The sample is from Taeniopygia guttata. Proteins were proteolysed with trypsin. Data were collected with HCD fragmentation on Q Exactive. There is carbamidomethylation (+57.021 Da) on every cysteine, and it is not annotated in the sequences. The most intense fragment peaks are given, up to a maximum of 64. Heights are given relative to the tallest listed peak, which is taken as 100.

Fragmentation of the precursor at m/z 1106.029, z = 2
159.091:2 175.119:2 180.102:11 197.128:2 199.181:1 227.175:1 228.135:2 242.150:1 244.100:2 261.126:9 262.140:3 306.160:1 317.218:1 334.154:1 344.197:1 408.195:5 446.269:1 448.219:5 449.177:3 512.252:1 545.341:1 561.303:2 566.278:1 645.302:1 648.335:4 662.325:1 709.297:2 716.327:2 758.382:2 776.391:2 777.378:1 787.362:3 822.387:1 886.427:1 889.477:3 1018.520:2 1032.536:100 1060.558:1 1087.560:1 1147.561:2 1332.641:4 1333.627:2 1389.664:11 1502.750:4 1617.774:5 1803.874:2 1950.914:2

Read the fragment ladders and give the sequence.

Precursor at m/z 1106.029 and 2+, hence neutral mass 2210.043 Da.

Here is the y series, read from the C-terminus and starting from water plus a proton (19.018):
y2 262.140: +243.122 = a mass that would fit D + K, or R + S
y3 448.219: +186.079 = W
y4 561.303: +113.084 = L/I
y5 648.335: +87.032 = S
y6 776.391: +128.056 = Q
y7 889.477: +113.086 = L/I
y8 1018.520: +129.043 = E
y9 1147.561: +129.041 = E
y11 1332.641: +185.080 = a mass that would fit A + N, or G + Q
y12 1389.664: +57.023 = G
y13 1502.750: +113.086 = L/I
y14 1617.774: +115.024 = D
y16 1950.914: +333.140 = a mass that would fit F + W
Delta (MH+ - last y): 260.14 = a mass that would fit F + L/I, or L/I + M(+15.99)

b ions, from the N-terminus, starting at a proton (1.007):
b2 261.126: +260.119 = a mass that would fit L/I + M(+15.99), or P + Y
b3 408.195: +147.069 = F
b5 709.297: +301.102 = a mass that would fit D + W
b6 822.387: +113.090 = L/I

Joining the ladders at b 408.195 and y 1617.774: 186.09 = W

So far the sequence reads [260.119]FWDLG[185.080]EELQSLW[243.122], with masses in place of the unread parts. Any L could be I.

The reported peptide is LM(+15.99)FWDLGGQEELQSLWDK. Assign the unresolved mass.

Gap 260.119 -> LM(+15.99) (260.119)
Gap 185.080 -> GQ (185.080)
Gap 243.122 -> DK (243.122)
The peptide's calculated mass is 2210.035 Da.

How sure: very high
Labelled peaks: 1389.664 is y12; 261.126 is b2; 1617.774 is y14; 408.195 is b3; 448.219 is y3; 648.335 is y5; 1502.750 is y13; 1332.641 is y11; 262.140 is y2; 889.477 is y7; 159.091 is Imm-W; 709.297 is b5; 776.391 is y6; 1147.561 is y9; 1950.914 is y16; 1018.520 is y8; 197.128 is b2-CH4SO; 758.382 is y6-H2O; 561.303 is y4; 228.135 is LGG internal; 645.302 is b5-CH4SO; 822.387 is b6; 344.197 is b3-CH4SO